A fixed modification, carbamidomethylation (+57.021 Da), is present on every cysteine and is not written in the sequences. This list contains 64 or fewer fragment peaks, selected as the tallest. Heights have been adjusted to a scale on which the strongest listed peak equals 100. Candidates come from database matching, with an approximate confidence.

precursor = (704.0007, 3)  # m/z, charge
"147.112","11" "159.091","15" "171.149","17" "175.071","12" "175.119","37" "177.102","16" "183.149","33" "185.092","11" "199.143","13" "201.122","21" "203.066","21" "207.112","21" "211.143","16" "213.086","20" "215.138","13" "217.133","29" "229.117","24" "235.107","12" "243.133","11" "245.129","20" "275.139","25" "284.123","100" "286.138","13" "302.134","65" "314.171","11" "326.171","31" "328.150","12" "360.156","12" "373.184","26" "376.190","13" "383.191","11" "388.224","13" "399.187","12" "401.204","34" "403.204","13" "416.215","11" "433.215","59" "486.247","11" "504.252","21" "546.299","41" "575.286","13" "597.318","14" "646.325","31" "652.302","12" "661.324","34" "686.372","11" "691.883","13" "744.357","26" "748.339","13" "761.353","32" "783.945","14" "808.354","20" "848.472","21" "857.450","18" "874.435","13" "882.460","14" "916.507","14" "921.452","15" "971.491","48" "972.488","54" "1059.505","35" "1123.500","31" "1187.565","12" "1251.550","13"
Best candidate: DSVVVDPFQSDLM(+15.99)DLGSNR
Chance of being right: 0.90
Next best: none
PTMs: oxidation on M13
Chemical formula: C88H140N24O34S
Error: +5.6 ppm
Share of listed intensity explained: 47%
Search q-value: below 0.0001
Measured neutral mass: 2108.980 Da
Order not fixed by the main ion series: D1-S2, V5-D6, P7-F8, S10-D11, S17-N18
Fragment annotation: 175.071 is a2, 175.119 is y1, 203.066 is b2, 284.123 is b3-H2O, 286.138 is DLG internal, 302.134 is b3, 314.171 is VVD internal, 360.156 is DPF internal, 373.184 is PFQ internal, 376.190 is y3, 383.191 is b4-H2O, 401.204 is b4, 433.215 is y4, 546.299 is y5, 661.324 is y6, 744.357 is y7-CH4SO, 748.339 is y13²⁺, 808.354 is y7, 857.450 is y8-CH4SO, 921.452 is y8, 1059.505 is y10-CH4SO, 1123.500 is y10, 1187.565 is y11-CH4SO, 1251.550 is y11

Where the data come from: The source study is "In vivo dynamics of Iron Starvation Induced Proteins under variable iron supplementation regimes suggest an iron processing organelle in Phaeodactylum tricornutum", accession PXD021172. The sample originates from Phaeodactylum tricornutum. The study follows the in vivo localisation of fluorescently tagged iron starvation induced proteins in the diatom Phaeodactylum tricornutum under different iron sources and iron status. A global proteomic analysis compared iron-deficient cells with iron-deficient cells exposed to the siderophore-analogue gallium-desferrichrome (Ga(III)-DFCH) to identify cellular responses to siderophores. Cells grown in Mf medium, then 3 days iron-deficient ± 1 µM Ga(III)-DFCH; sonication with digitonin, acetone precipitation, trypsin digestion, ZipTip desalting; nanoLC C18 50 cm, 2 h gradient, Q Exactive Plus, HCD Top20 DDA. Experimental condition: material: cells. The enzyme used for digestion was trypsin. Instrument | Q Exactive Plus.